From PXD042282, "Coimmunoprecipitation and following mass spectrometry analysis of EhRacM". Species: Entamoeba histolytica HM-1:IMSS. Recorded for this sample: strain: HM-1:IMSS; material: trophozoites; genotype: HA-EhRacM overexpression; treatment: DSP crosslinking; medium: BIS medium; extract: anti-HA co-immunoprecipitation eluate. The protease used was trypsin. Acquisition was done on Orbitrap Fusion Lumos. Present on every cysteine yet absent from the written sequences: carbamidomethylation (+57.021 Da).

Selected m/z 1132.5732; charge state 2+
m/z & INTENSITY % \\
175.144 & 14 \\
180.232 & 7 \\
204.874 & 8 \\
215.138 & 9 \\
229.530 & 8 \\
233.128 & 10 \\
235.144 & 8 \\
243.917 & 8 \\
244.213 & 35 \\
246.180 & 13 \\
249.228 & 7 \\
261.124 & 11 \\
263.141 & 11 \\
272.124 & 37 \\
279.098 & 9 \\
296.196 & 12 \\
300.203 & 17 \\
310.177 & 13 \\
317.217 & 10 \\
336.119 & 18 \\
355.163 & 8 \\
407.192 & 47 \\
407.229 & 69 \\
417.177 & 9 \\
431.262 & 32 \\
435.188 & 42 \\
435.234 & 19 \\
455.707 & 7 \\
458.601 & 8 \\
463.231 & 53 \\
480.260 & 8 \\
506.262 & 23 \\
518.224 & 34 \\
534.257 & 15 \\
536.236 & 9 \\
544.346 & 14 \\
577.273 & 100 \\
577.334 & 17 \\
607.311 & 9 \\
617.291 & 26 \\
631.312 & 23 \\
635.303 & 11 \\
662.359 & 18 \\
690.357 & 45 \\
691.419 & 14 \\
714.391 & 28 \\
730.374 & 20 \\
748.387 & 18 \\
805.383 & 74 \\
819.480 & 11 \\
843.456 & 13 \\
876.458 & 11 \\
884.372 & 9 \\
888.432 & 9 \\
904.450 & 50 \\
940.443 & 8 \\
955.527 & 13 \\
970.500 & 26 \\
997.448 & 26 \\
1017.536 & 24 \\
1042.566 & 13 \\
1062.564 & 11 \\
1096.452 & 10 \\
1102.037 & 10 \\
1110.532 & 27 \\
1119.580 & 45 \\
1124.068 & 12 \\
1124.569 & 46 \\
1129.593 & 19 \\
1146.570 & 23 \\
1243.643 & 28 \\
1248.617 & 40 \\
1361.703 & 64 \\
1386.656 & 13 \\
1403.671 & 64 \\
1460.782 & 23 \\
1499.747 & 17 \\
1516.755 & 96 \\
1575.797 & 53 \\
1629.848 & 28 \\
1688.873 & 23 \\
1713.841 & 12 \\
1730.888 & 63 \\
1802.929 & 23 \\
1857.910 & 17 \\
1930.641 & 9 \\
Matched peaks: y2 310.177, y3 407.229, y5 577.334, y6 714.391, y8 955.527, y9 1042.566, y10 1129.593, y11 1243.643, y12 1403.671, y13 1516.755, y14 1629.848, y15 1730.888, b3 272.124, b4 435.188, b5 534.257, b6 635.303, b7 748.387, b17 1857.910, y12-NH3 1386.656, b4-H2O 417.177, b6-H2O 617.291, b7-H2O 730.374, b8-H2O 843.456, a4 407.192, a5 506.262, a6 607.311, precursor-NH3++ 1124.068, internal GDY 336.119
Top hit: VGDYVTILCNSSIQHGLPYK, probability 0.99
Mods: only the fixed ones; Formula: C101H158N26O31S; Monoisotopic mass: 2263.1307 Da; Backbone bonds with an ion: 14 of 19; Neutral mass: 2263.132 Da